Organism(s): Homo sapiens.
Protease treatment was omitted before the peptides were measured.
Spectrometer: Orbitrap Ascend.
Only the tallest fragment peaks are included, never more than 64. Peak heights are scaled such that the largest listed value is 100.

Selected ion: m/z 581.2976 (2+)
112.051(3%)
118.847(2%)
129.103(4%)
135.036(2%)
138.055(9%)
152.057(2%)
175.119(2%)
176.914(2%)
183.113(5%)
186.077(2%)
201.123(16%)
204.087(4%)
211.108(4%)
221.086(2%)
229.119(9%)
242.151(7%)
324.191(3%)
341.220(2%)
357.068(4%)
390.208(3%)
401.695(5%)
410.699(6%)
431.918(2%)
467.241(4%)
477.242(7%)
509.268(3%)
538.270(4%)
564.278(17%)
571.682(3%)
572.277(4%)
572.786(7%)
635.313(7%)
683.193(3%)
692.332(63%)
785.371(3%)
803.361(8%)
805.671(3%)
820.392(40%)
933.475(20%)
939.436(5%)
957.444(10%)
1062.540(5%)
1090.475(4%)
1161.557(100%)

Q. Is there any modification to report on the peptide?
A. No reportable modification.

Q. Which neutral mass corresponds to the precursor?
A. 1160.581 Da, calculated as (m/z − 1.00728) × 2.

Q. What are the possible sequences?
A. EVIQGASSSAGR (very strong, 99%)

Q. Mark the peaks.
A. 175.119 y1 | 201.123 a2 | 211.108 b2-H2O | 229.119 b2 | 242.151 internal IQ | 324.191 b3-H2O | 341.220 internal VIQ | 390.208 y4 | 401.695 y9-H2O++ | 410.699 y9++ | 467.241 y10++ | 477.242 y5 | 509.268 b5-H2O | 564.278 y6 | 572.786 precursor-NH3++ | 635.313 y7 | 692.332 y8 | 803.361 y9-NH3 | 820.392 y9 | 933.475 y10

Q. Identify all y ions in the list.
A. y1, y4, y5, y6, y7, y8, y9 and y10.